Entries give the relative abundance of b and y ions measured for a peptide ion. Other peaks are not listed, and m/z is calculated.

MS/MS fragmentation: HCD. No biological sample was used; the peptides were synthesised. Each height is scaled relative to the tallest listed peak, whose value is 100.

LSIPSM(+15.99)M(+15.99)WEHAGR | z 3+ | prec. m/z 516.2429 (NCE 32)
175.119	3	y1
201.123	19	b2
220.622	1	y4 2+
232.140	9	y2
303.178	11	y3
440.236	20	y4
451.701	3	y7 2+
525.218	9	y8 2+
568.734	26	y9 2+
569.279	12	y5
617.261	100	y10 2+
673.803	4	y11 2+
755.358	17	y6
902.394	7	y7
1049.429	1	y8
1136.461	3	y9
1233.514	1	y10

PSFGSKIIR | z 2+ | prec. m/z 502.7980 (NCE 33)
175.119	38	y1
185.092	30	b2
288.203	7	y2
332.160	3	b3
337.221	9	y6 2+
401.287	12	y3
410.756	37	y7 2+
454.272	41	y8 2+
529.382	6	y4
604.309	5	b6
616.414	16	y5
673.436	62	y6
820.504	71	y7
907.536	100	y8

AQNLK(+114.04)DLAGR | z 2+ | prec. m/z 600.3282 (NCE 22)
175.119	7	y1
200.103	62	b2
232.140	41	y2
303.178	27	y3
314.146	30	b3
416.262	22	y4
427.230	22	b4
443.759	5	y7 2+
500.780	79	y8 2+
531.289	53	y5
564.810	12	y9 2+
669.368	20	b5
773.426	66	y6
784.395	15	b6
886.510	32	y7
897.479	14	b7
968.516	25	b8
1000.553	100	y8
1025.537	4	b9

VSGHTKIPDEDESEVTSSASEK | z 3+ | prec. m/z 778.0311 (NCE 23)
147.113	5	y1
363.187	11	y3
381.188	5	b4
434.225	6	y4
468.251	7	b9 2+
482.236	7	b5
521.257	8	y5
532.772	15	b10 2+
590.286	31	b11 2+
608.289	27	y6
654.807	67	b12 2+
698.323	44	b13 2+
709.336	100	y7
723.415	36	b7
762.844	95	b14 2+
805.339	52	y15 2+
808.405	66	y8
812.378	90	b15 2+
862.902	18	b16 2+
906.418	7	b17 2+
925.929	9	y17 2+
937.447	33	y9
976.453	22	y18 2+
985.453	10	b19 2+
1024.479	47	y10
1064.537	7	b10
1073.493	11	y20 2+
1093.490	11	b21 2+
1153.522	14	y11
1179.564	5	b11
1268.549	11	y12
1397.591	5	y13

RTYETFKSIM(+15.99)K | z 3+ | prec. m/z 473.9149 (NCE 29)
147.113	39	y1
258.156	6	b2
275.635	5	b4 2+
294.148	27	y2
311.683	18	y5 2+
326.158	5	b5 2+
385.217	16	y6 2+
407.232	12	y3
421.219	43	b3
435.741	33	y7 2+
463.740	4	b7 2+
494.264	86	y4
507.256	35	b8 2+
550.262	100	b4
563.798	30	b9 2+
581.794	2	y9 2+
622.359	53	y5
637.316	13	b10 2+
651.310	88	b5
769.428	17	y6
798.378	72	b6
870.475	7	y7
926.473	12	b7
1013.505	2	b8

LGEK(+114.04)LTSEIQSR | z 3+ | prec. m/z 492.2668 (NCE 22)
171.113	11	b2
175.119	3	y1
195.608	4	y3 2+
252.150	20	y4 2+
262.151	24	y2
271.650	1	b4 2+
300.155	4	b3
316.672	4	y5 2+
328.192	7	b5 2+
360.188	32	y6 2+
378.716	41	b6 2+
390.210	95	y3
410.712	27	y7 2+
422.232	6	b7 2+
467.254	7	y8 2+
486.753	26	b8 2+
503.294	98	y4
542.293	17	b4
543.295	13	b9 2+
588.323	14	y9 2+
607.325	7	b10 2+
632.336	59	y5
650.841	3	b11 2+
652.844	16	y10 2+
655.377	50	b5
681.355	57	y11 2+
719.368	100	y6
756.425	37	b6
820.416	25	y7
843.457	12	b7
933.500	2	y8
972.500	42	b8
1085.584	2	b9

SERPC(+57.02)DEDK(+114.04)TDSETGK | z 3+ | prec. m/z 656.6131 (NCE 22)
147.113	5	y1
204.134	12	y2
217.082	7	b2
305.182	21	y3
373.183	20	b3
434.225	5	y4
437.672	5	b7 2+
490.238	56	y8 2+
495.185	9	b8 2+
521.257	29	y5
547.752	24	y9 2+
612.273	40	y10 2+
616.254	93	b9 2+
630.266	8	b5
636.284	61	y6
666.778	41	b10 2+
669.786	5	y11 2+
724.291	33	b11 2+
737.331	100	y7
745.293	37	b6
767.807	3	b12 2+
798.328	23	y13 2+
832.329	20	b13 2+
874.336	19	b7
876.379	9	y14 2+
882.852	12	b14 2+
911.363	7	b15 2+
979.469	8	y8
989.363	30	b8
1094.496	4	y9

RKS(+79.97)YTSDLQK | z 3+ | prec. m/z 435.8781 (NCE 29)
147.113	48	y1
226.604	5	b3 2+
275.171	16	y2
285.203	75	b2
388.255	28	y3
459.689	44	b7 2+
503.282	33	y4
516.232	6	b8 2+
590.314	100	y5
691.362	32	y6
854.425	5	y7
918.372	14	b7
1031.456	4	b8